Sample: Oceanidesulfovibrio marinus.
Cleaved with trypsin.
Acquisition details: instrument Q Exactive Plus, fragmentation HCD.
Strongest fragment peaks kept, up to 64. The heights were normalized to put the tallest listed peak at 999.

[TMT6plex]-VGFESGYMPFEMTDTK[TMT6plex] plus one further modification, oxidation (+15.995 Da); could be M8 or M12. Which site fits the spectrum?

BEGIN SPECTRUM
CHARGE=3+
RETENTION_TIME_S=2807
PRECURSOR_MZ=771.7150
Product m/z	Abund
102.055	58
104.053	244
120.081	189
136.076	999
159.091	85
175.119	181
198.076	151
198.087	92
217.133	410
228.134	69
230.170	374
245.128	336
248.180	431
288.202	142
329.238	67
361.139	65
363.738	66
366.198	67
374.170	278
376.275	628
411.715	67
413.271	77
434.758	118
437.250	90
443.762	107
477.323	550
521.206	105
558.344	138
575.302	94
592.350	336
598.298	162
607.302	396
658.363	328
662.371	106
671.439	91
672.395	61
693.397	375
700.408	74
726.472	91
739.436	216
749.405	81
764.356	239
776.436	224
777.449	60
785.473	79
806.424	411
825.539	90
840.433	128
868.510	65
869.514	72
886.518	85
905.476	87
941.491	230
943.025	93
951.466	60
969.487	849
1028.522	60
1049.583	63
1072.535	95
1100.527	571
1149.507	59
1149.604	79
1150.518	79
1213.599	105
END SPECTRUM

The modification is placed on M12, which gives [TMT6plex]-VGFESGYMPFEM[Oxidation]TDTK[TMT6plex]. On the basis of y8(2+) at 607.302, y5 at 840.433 and b8 at 1100.527, the site that fits is M12, not M8.

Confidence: 99%
Fragment matches: 102.055 = Imm-E, 104.053 = Imm-M, 120.081 = Imm-F, 136.076 = Imm-Y, 217.133 = internal-PF-CO, 230.170 = tag ion, 245.128 = internal-PF, 329.238 = b1, 374.170 = internal-PFE, 376.275 = y1, 411.715 = y5-H2O(2+), 477.323 = y2, 521.206 = internal-PFEM[Oxidation], 575.302 = y8-CH4SO(2+), 592.350 = y3, 598.298 = y8-H2O(2+), 607.302 = y8(2+), 662.371 = b4, 693.397 = y4, 749.405 = b5, 776.436 = y5-CH4SO, 806.424 = b6, 840.433 = y5, 905.476 = y6-CH4SO, 941.491 = a7, 969.487 = b7, 1072.535 = a8, 1100.527 = b8, 1149.604 = y8-CH4SO, 1213.599 = y8